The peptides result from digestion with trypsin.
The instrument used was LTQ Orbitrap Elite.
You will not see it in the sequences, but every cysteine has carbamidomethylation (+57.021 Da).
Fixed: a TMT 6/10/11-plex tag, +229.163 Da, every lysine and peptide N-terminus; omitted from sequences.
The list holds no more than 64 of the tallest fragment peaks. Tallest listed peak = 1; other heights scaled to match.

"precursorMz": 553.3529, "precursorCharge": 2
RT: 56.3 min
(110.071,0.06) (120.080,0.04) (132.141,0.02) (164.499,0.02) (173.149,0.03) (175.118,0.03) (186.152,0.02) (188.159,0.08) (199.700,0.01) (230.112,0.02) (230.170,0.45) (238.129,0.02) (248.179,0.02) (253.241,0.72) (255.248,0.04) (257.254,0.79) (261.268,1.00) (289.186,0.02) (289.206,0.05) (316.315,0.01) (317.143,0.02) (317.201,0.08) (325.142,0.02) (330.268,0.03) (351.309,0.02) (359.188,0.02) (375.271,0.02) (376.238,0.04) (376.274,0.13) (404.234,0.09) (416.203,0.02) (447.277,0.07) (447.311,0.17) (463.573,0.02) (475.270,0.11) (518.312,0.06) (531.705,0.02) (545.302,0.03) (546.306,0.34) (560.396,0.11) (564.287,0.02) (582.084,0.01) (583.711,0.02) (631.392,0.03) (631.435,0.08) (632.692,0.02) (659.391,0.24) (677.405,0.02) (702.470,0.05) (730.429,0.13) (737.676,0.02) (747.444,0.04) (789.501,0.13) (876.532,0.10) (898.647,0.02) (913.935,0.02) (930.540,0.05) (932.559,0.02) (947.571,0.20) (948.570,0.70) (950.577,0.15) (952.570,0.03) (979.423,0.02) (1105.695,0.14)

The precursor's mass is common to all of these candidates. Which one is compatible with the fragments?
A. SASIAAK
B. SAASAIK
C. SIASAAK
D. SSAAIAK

Selected: D, SSAAIAK. The b and y ion matches total 8 for A, 6 for B, 6 for C and 12 for D.

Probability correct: 99%
Assigned peaks: 230.112: int. SAA; 230.170: intact tag; 289.206: a1; 317.201: b1; 376.238: a2; 376.274: y1; 404.234: b2; 447.277: a3; 447.311: y2; 475.270: b3; 518.312: a4; 546.306: b4; 560.396: y3; 631.392: a5; 631.435: y4; 659.391: b5; 702.470: y5; 730.429: b6; 789.501: y6; 1105.695: precursor